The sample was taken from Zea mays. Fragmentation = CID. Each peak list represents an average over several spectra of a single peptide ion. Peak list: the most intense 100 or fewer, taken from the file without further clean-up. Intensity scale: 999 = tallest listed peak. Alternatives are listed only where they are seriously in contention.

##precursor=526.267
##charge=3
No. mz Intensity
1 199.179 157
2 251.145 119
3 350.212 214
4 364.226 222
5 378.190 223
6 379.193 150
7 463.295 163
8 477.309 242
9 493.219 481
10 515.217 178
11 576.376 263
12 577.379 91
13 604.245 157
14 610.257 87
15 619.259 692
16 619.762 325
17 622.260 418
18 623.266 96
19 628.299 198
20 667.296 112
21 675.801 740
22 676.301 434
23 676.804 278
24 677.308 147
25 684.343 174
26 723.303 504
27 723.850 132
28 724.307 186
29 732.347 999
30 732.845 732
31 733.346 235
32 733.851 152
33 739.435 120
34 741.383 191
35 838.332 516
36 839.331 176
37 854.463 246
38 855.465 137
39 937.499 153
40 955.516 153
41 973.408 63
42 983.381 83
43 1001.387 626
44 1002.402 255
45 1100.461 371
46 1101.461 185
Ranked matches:
* IILHVYDTEDSGSK | 0.99
Modifications: none; Calculated monoisotopic mass: 1575.7781 Da; Cleavages seen: 10 of 13; Residues the ladder does not order: S11-K14
Peaks accounted for:
a(2) 199.18
internal LH 251.15
internal LHV 350.21
internal ILH 364.23
y(4) 378.19
internal ILHV 463.30
b(4) 477.31
y(5) 493.22
internal HVYD 515.22
b(5) 576.38
b(5) iso1 577.38
y(6)-H2O 604.25
y(11)-H2O++ 610.26
y(11)++ 619.26
y(11)++ iso1 619.76
y(6) 622.26
y(6) iso1 623.27
y(12)-NH3++ 667.30
y(12)++ 675.80
y(12)++ iso1 676.30
y(12)++ iso2 676.80
y(12)++ iso3 677.31
y(7) 723.30
y(7) iso1 724.31
y(13)++ 732.35
y(13)++ iso1 732.85
y(13)++ iso2 733.35
y(13)++ iso3 733.85
b(6) 739.44
y(8) 838.33
y(8) iso1 839.33
b(7) 854.46
b(7) iso1 855.47
b(8)-H2O 937.50
b(8) 955.52
y(9)-H2O 983.38
y(9) 1001.39
y(9) iso1 1002.40
y(10) 1100.46
y(10) iso1 1101.46